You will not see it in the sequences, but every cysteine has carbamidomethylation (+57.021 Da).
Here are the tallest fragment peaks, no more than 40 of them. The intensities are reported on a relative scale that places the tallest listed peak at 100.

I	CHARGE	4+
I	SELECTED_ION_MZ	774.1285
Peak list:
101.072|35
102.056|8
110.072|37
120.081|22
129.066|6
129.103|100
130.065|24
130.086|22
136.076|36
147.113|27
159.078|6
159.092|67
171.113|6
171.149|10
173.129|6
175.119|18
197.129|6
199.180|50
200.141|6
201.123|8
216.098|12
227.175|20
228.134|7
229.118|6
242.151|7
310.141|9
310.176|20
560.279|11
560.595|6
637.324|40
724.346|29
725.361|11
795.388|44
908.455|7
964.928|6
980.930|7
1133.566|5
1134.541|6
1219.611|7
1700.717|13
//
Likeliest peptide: LLDEYDAAHLGHHQGEGTLQLASPTEYK [90%]
Mods: none; Theoretical neutral mass: 3092.4839 Da; Precursor error: +0.3 ppm; Share of listed intensity explained: 65%; Bonds covered: 6 of 27; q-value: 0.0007; From protein: Chaperone protein DNAJ, putative (Tb09.211.1550, Q38E01); Protein positions: 350-377; Stretches of unproven order: D3-L21, P24-E26
Matched peaks: y1 (147.113) | y2 (310.176) | y5 (637.324) | y6 (724.346) | y7 (795.388) | b2 (227.175) | y1-H2O (129.103) | y1-NH3 (130.086) | a2 (199.180) | internal GT (159.078) | internal LG (171.113) | internal LD-CO (201.123) | internal LD (229.118) | internal LQ (242.151) | imm. Q (101.072) | imm. E (102.056) | imm. H (110.072) | imm. Y (136.076)

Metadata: Derived from Trypanosoma brucei. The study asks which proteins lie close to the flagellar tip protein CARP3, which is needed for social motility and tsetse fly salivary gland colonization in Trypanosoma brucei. Sample conditions: material: cells; time: bloodstream form. Digested with trypsin. What were the spectra measured on? Q Exactive. These are deconvoluted peaks, so an ion of higher charge, the precursor included, can appear at its 1+ m/z.